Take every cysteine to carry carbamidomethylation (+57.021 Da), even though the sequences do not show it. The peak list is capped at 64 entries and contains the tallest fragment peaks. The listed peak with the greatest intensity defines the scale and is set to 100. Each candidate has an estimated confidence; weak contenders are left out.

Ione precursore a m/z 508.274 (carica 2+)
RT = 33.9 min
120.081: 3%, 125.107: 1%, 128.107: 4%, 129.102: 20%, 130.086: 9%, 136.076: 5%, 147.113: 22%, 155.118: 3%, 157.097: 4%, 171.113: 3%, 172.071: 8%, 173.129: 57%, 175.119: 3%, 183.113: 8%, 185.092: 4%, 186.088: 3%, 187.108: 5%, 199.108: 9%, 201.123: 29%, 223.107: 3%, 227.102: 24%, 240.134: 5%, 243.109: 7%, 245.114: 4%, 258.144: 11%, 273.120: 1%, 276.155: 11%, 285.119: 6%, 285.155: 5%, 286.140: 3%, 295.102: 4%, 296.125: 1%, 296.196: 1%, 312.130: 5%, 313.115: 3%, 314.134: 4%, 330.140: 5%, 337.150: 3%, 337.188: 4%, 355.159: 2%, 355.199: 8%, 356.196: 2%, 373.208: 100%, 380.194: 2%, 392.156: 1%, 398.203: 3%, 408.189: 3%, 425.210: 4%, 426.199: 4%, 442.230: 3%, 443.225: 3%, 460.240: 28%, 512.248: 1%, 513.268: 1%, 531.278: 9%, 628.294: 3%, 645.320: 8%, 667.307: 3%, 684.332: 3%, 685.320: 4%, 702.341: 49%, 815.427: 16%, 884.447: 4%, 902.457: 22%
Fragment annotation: {"y1-H2O": 129.102, "y1-NH3": 130.086, "y1": 147.113, "internal SP-CO": 157.097, "internal IG": 171.113, "internal GN": 172.071, "a2": 173.129, "b2-H2O": 183.113, "internal SP": 185.092, "internal NA": 186.088, "internal PE-CO": 199.108, "b2": 201.123, "internal PE": 227.102, "internal GNA": 243.109, "y2-H2O": 258.144, "internal NAS": 273.120, "y2": 276.155, "internal IGN": 285.155, "internal SPE-H2O": 296.125, "b3-H2O": 296.196, "internal SPE": 314.134, "internal GNAS": 330.140, "y3-H2O": 355.199, "internal IGNA": 356.196, "y3": 373.208, "y4-H2O": 442.230, "y4": 460.240, "y5-H2O": 513.268, "y5": 531.278, "y6-NH3": 628.294, "y6": 645.320, "y7-H2O": 684.332, "y7-NH3": 685.320, "y7": 702.341, "y8": 815.427, "y9-H2O": 884.447, "y9": 902.457}
Proposed sequence: ISIGNASPEK (confident, 99%)
Chemical formula: C43H74N12O16; Calculated mass: 1014.5346 Da; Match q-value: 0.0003; Species: Treponema denticola; Order not shown by the fragments: none

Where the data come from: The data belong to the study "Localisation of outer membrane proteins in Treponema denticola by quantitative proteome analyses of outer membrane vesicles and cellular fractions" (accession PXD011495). The biological material was derived from Treponema denticola ATCC 35405. Recorded for this sample: strain: ATCC 35405. Enzyme used for proteolysis: trypsin. MS used: Q Exactive.